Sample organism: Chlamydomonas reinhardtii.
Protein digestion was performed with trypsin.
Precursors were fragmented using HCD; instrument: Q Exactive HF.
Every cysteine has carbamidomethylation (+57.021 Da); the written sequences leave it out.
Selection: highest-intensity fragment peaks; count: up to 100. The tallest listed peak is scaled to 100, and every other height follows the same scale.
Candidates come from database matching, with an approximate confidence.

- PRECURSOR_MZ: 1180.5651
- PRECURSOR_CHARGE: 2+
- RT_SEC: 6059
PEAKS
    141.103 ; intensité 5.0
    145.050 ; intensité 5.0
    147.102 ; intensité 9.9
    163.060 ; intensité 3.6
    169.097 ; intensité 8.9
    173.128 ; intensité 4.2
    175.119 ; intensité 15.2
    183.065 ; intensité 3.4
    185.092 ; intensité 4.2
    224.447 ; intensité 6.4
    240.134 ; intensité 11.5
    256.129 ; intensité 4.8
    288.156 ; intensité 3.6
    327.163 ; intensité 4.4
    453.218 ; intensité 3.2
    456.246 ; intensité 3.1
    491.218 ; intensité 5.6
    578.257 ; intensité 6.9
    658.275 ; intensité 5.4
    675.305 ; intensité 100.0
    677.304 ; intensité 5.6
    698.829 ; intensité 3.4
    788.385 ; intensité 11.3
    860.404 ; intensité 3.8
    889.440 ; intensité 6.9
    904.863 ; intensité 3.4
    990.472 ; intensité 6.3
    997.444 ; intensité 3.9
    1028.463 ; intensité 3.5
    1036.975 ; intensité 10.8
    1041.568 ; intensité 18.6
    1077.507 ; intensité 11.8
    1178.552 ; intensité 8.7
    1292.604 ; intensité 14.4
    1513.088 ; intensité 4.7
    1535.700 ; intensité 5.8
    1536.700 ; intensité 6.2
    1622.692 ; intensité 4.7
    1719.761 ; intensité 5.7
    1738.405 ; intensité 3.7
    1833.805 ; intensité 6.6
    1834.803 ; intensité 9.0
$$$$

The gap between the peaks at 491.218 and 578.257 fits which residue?
The gap equals 87.039 and corresponds to serine (S), which has a residue mass of 87.032.

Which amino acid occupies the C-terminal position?
Arginine, R.

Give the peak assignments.
175.119: y1
491.218: y4
578.257: y5
675.305: y6
788.385: y7
889.440: y8
990.472: y9
1077.507: y10
1178.552: y11
1292.604: y12
1535.700: y14
1719.761: y16
860.404: y16++
1833.805: y18
1036.975: y21++
288.156: b3
456.246: b5
658.275: y6-NH3
1028.463: y21-NH3++
173.128: a2
141.103: internal-PA-CO
169.097: internal-PA
185.092: internal-SP
240.134: internal-PAA
256.129: internal-SPA
327.163: internal-SPAA
1536.700: y14 isotope
1834.803: y18 isotope

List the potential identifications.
{"SLSPAAGGPSGWNTSTTLPSSNDR": "firm"}

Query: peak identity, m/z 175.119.
The peak at m/z 175.119 is y1: the last residue (R), charge 1+.

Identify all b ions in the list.
b3 and b5.

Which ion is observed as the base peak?
m/z 675.305 is identified as y6, representing the last 6 residues (PSSNDR), charge 1+.

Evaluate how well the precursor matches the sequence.
The m/z calculates to 1180.5593, so the error is +4.9 ppm.